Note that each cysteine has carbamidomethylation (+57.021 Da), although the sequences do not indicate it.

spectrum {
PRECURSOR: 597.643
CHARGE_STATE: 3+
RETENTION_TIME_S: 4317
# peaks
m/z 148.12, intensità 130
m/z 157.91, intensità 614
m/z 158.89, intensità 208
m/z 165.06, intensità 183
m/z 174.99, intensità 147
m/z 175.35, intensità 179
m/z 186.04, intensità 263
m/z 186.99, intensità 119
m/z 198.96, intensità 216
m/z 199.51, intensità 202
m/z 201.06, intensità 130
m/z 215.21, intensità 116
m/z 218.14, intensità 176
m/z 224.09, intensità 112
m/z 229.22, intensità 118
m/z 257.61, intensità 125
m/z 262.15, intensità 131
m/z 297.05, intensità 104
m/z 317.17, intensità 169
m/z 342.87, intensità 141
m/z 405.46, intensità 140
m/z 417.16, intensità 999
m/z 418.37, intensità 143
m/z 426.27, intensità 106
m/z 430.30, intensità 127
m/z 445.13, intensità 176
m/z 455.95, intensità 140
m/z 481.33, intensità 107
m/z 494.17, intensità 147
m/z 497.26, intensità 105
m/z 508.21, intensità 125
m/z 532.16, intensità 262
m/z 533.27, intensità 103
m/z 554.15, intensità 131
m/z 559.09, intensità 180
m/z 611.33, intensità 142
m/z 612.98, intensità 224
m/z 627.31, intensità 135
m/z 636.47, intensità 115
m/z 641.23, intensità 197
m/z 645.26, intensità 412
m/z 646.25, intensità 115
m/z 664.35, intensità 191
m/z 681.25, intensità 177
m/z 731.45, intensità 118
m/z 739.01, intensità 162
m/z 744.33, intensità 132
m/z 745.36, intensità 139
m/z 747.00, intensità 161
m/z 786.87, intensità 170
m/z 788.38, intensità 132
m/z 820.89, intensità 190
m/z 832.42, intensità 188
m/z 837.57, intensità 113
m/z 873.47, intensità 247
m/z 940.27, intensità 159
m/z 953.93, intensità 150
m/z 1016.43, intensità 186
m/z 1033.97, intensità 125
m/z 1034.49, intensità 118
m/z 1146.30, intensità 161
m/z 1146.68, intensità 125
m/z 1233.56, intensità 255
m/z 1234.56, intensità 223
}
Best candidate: NAMLKSICEVLDLER
Match confidence: firm, 99%
PTMs: only the fixed ones | Bonds covered: 9 of 14 | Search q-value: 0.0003 | Taxon: Homo sapiens | Precursor neutral mass: 1789.907 Da | Order not shown by the fragments: N1-A2, S6-C8, V10-L11, L13-E14
Matched peaks: 157.91 is a2; 174.99 is y1; 186.04 is b2; 317.17 is b3; 417.16 is y3; 430.30 is b4; 532.16 is y4; 533.27 is y4 isotope; 627.31 is b6-H2O or y5-H2O; 645.26 is y5 or b6; 681.25 is y11++; 744.33 is y6; 873.47 is y7; 1016.43 is y8-NH3; 1233.56 is y10; 1234.56 is y10 isotope

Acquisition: Species: Homo sapiens. Sample details: strain: U2OS; material: cell lysate immunoprecipitate; treatment: neocarzinostatin; time: 2 h; antibody: control IgG; extract: immunoprecipitation, on-bead digestion. Enzyme: trypsin. For these measurements the instrument was Orbitrap Fusion Lumos and fragmentation was done by HCD. Fragment m/z values are accurate only to about 0.5.